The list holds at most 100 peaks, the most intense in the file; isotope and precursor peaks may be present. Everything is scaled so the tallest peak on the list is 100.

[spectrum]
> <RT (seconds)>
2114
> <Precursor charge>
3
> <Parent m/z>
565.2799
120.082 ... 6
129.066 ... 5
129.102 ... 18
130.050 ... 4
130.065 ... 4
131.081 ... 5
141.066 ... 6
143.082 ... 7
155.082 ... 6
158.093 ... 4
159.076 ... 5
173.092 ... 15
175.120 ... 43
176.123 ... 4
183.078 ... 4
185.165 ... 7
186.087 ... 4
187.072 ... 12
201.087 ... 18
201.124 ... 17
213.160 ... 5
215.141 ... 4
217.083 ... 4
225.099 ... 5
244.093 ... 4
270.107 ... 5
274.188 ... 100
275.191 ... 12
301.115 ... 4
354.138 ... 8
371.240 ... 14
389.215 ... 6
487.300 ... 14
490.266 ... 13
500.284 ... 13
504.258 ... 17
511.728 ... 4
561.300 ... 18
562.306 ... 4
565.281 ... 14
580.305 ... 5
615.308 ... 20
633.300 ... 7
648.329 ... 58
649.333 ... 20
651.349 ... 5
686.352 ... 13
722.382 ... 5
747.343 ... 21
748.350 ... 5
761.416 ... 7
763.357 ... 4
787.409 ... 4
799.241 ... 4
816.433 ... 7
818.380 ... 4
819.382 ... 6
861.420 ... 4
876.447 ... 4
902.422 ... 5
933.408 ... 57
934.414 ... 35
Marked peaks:
y1 175.120
y2 274.188
y3 389.215
y4 490.266
y5 561.300
y6 648.329
y7 761.416
y8 876.447
b4 504.258
b5 633.300
b7 747.343
b8 818.380
b9 933.408
y1-NH3 158.093
p+++ 565.281
int(GA) 129.066
int(SA-CO) 131.081
int(SA-H2O) 141.066
int(AT-H2O) 155.082
int(SA) 159.076
int(AT) 173.092
int(GGA) 186.087
int(EG) 187.072
int(LS) 201.124
int(TD) 217.083
int(EGG) 244.093
int(GGAD) 301.115
immonium F 120.082
y1 isotope 176.123
y2 isotope 275.191
y5 isotope 562.306
y6 isotope 649.333
b7 isotope 748.350
b9 isotope 934.414
Matches: {"RAFEEGGADLSATDVR": "probable, 90%"}
PTMs: none; Formula: C70H112N22O27; Monoisotopic mass: 1692.8067 Da; Intensity explained: 72%; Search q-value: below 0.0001; Residues the ladder does not order: R1-E4

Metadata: The sample comes from Microbacterium sp. Sample conditions: strain: HG3. Enzymatic digestion was performed using trypsin. These spectra were measured on Q Exactive HF.